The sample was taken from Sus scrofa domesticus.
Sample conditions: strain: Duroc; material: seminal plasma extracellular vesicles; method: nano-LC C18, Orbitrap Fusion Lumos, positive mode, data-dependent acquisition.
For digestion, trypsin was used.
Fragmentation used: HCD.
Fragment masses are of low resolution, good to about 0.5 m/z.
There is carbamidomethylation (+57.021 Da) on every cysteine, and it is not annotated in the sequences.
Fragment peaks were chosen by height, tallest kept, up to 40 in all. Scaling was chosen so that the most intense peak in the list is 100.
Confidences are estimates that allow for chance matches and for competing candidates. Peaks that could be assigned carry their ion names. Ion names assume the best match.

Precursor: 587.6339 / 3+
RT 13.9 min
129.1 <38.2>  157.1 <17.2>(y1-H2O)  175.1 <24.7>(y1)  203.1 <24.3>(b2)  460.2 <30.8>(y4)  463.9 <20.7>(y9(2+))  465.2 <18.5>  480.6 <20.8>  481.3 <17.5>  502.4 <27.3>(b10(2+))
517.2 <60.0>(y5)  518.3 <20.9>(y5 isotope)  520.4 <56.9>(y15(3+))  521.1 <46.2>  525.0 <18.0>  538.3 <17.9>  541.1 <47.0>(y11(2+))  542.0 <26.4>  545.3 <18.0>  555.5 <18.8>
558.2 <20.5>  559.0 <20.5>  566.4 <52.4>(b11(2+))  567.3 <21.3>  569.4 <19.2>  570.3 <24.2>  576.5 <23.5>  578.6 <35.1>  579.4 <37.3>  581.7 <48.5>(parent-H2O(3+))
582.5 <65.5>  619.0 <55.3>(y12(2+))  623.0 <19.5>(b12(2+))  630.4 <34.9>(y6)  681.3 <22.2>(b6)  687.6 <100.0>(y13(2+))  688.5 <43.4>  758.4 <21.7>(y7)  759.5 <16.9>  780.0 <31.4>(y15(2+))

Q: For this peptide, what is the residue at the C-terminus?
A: R (arginine).

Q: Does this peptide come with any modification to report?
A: No, none to report.

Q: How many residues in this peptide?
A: Number of residues: 17.

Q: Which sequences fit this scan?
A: SDGQHRPGPAQLGPTSR
Probability: 99%

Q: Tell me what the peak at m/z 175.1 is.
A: m/z 175.1 is due to y1, that is, the last residue (R), charge 1+.